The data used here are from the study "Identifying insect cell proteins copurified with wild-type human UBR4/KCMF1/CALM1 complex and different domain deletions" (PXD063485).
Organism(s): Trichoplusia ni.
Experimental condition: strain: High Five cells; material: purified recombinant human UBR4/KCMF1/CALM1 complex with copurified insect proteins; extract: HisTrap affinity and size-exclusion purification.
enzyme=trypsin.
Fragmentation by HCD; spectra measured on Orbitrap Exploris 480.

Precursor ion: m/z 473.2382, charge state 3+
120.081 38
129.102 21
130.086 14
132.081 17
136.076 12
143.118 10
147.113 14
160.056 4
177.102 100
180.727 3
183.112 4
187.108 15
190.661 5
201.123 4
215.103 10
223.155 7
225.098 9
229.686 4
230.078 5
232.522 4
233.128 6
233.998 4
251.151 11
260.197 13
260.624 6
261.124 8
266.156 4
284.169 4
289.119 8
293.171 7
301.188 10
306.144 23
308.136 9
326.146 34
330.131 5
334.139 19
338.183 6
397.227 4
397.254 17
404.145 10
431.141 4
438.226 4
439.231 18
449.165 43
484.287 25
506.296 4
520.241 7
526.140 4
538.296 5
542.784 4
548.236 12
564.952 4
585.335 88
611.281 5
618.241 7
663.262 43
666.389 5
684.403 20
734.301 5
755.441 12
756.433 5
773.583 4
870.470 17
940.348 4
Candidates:
* [+57.0215]-FEDVDAVTSHIK [fair]
Precursor neutral mass: 1416.693 Da
Fragment annotation: 120.081 -> imm F | 129.102 -> y(1)-H2O | 130.086 -> y(1)-NH3 | 147.113 -> y(1) | 177.102 -> a(1) | 183.112 -> int VT-H2O | 187.108 -> int DV-CO | 201.123 -> int VT | 215.103 -> int DV | 223.155 -> int HI-CO | 225.098 -> int SH | 251.151 -> int HI | 260.197 -> y(2) | 284.169 -> y(5)-H2O^2+ | 293.171 -> y(5)^2+ | 306.144 -> a(2) | 308.136 -> int TSH-H2O | 326.146 -> int TSH | 330.131 -> int DVD | 334.139 -> b(2) | 338.183 -> int SHI | 397.254 -> y(3) | 439.231 -> int TSHI | 449.165 -> b(3) | 484.287 -> y(4) | 520.241 -> a(4) | 542.784 -> y(10)^2+ | 548.236 -> b(4) | 585.335 -> y(5) | 663.262 -> b(5) | 666.389 -> y(6)-H2O | 684.403 -> y(6) | 734.301 -> b(6) | 755.441 -> y(7) | 870.470 -> y(8)